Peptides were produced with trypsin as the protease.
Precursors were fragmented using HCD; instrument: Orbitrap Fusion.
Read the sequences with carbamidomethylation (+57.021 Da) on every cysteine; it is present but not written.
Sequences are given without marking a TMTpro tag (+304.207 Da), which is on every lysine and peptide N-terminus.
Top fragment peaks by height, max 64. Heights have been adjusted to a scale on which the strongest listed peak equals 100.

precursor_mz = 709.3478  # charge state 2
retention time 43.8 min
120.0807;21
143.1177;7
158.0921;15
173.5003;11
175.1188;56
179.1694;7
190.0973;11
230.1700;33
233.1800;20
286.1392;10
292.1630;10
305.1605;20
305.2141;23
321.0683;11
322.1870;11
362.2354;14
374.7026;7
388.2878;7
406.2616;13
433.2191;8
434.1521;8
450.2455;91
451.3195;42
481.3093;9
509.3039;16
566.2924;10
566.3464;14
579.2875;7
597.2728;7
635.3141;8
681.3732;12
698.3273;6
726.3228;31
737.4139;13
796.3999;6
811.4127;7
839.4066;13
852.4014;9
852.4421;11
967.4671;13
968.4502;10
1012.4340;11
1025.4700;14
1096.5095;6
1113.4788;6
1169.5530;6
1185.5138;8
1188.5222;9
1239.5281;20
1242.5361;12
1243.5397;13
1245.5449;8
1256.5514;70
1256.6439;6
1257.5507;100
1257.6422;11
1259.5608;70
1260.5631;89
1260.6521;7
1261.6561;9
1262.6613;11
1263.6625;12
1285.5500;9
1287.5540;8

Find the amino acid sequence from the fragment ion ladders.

The precursor's neutral mass is 1416.681 Da, given m/z 709.3478 and charge 2+.

y series from the C-terminal end, starting value H2O + H+ (19.018):
y1 175.1188: +156.1010 = R
y2 322.1870: +147.0682 = F
y? 450.2455: +128.0585 = a gap that could be Q, or A + G
y? 579.2875: +129.0420 = E
y? 852.4014: +273.1139 = a gap that could be C(+57.02) + L/I, or S + W
y? 1012.4340: +160.0326 = C(+57.02)
Spacing between the final y ion and MH+: 405.25 = T with the terminal +304.21

From a start of one proton (1.007), the b ions read from the N-terminal end:
b1 406.2616: +405.2543 = T with the terminal +304.21
b2 566.2924: +160.0308 = C(+57.02)
b3 726.3228: +160.0304 = C(+57.02)
b4 839.4066: +113.0838 = L/I
b5 968.4502: +129.0436 = E
b6 1025.4700: +57.0198 = G
b7 1096.5095: +71.0395 = A
Step from the final b ion to the whole peptide (MH+ - H2O): 303.17 = a gap that could be F + R

With a calculated mass of 1416.681 Da, TCCLEGAFR is the matched peptide. Note that the steps do not separate L from I.

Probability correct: 99%
Explained peaks: y4 (450.2455), y1 (175.1188), b3 (726.3228), cleaved tag (305.2141), immonium F (120.0807), y2-NH3 (305.1605), y1-NH3 (158.0921), b6 (1025.4700), b4 (839.4066), b1 (406.2616), y2 (322.1870), y8 (1012.4340), b5 (968.4502), b2 (566.2924), y7 (852.4014), int(CCL) (434.1521), y4-NH3 (433.2191), a4 (811.4127), y5 (579.2875), a3 (698.3273), b7 (1096.5095)